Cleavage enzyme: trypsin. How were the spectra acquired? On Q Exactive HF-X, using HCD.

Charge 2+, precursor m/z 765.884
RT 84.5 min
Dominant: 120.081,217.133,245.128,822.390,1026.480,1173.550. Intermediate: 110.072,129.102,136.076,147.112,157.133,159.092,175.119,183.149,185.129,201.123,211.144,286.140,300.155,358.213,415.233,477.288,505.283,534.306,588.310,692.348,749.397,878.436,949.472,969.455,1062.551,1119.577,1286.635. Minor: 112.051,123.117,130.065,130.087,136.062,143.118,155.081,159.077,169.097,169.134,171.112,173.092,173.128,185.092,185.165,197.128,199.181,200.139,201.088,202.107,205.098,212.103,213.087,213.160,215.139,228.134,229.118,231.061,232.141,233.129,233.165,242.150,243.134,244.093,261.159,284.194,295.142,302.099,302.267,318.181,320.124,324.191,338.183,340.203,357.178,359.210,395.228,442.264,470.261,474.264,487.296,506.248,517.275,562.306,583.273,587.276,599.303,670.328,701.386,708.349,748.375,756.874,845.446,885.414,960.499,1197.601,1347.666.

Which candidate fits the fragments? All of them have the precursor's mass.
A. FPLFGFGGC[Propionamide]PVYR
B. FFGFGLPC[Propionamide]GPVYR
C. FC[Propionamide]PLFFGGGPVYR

Selected: A, FPLFGFGGC[Propionamide]PVYR.

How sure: 90%
Assignments: 120.08 (immonium F), 136.08 (immonium Y), 169.13 (internal-PV-28), 175.12 (y1), 183.15 (internal-PL-28), 197.13 (internal-PV), 205.10 (internal-FG), 211.14 (internal-PL), 217.13 (a2), 233.17 (internal-LF-28), 245.13 (b2), 261.16 (internal-LF), 318.18 (internal-LFG), 338.18 (y2), 340.20 (b3-18), 358.21 (b3), 415.23 (internal-PLFG), 477.29 (a4), 505.28 (b4), 517.28 (y4-17), 534.31 (y4), 562.31 (b5), 587.28 (y10(2+)), 692.35 (y12(2+)), 708.35 (y5), 748.38 (b7-18), 756.87 (prec-18(2+)), 822.39 (y7), 969.46 (y8), 1026.48 (y9), 1173.55 (y10), 1286.64 (y11)